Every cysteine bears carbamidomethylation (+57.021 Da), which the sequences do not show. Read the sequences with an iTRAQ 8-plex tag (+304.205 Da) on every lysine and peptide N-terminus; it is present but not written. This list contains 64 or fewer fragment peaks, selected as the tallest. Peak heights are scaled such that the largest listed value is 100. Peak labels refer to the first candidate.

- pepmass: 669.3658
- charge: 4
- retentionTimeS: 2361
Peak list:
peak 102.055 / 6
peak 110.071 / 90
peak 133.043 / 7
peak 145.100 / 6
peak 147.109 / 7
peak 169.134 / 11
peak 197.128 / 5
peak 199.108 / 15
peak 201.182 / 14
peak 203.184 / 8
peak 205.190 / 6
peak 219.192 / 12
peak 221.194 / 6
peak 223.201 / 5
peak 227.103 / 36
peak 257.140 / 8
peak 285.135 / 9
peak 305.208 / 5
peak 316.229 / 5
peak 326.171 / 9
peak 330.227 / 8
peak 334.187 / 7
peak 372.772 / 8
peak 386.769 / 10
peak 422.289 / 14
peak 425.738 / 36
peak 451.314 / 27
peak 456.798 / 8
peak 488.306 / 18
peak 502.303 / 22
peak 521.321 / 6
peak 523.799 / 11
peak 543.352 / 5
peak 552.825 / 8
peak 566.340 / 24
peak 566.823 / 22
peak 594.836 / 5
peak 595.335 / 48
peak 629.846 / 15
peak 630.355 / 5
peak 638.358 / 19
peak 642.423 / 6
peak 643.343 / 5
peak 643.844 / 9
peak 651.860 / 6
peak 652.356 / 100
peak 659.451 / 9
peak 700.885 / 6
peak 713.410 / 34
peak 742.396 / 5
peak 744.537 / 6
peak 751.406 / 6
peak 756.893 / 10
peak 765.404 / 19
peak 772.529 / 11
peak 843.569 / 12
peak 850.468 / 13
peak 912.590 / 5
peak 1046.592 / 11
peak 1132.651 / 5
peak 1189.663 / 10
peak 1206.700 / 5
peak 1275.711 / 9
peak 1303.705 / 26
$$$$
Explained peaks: 451.314 (y_1) | 566.340 (y_2) | 713.410 (y_3) | 850.468 (y_4) | 425.738 (y_4++) | 1046.592 (y_6) | 523.799 (y_6++) | 659.451 (b_3) | 330.227 (b_3++) | 772.529 (b_4) | 386.769 (b_4++) | 843.569 (b_5) | 422.289 (b_5++) | 502.303 (b_6++) | 1132.651 (b_7) | 566.823 (b_7++) | 1189.663 (b_8) | 595.335 (b_8++) | 1303.705 (b_9) | 652.356 (b_9++) | 700.885 (b_10++) | 765.404 (b_11++) | 543.352 (b_2-NH3) | 642.423 (b_3-NH3) | 643.343 (b_9-H2O++) | 643.844 (b_9-NH3++) | 756.893 (b_11-NH3++) | 744.537 (a_4) | 1275.711 (a_9) | 169.134 (internal VP-CO) | 197.128 (internal VP) | 199.108 (internal PE-CO) | 227.103 (internal PE) | 257.140 (internal HF-CO) | 285.135 (internal HF) | 326.171 (internal PEV) | 334.187 (internal PVH) | 102.055 (immonium E) | 110.071 (immonium H) | 133.043 (immonium C(cam))
Candidates: {"RVVIACEGNPEVPVHFDK": "very strong"}
Mods: only the fixed ones
Elemental formula: C105[13C]14H192N32[15N]2O33S
Calculated monoisotopic mass: 2673.4522 Da
Bond coverage: 14 of 17
Protein: Ribonuclease 4 (RNASE4, A0A452E4F5)
Residues: 146-163
Observed mass: 2673.434 Da

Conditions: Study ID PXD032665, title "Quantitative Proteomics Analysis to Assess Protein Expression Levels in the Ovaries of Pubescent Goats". The sample is from Capra hircus. The sample: strain: Anhui white goat; material: ovary; itraq mix: prepubertal and pubertal ovaries. Digestion protease: trypsin. Instrument for these spectra: Q Exactive HF.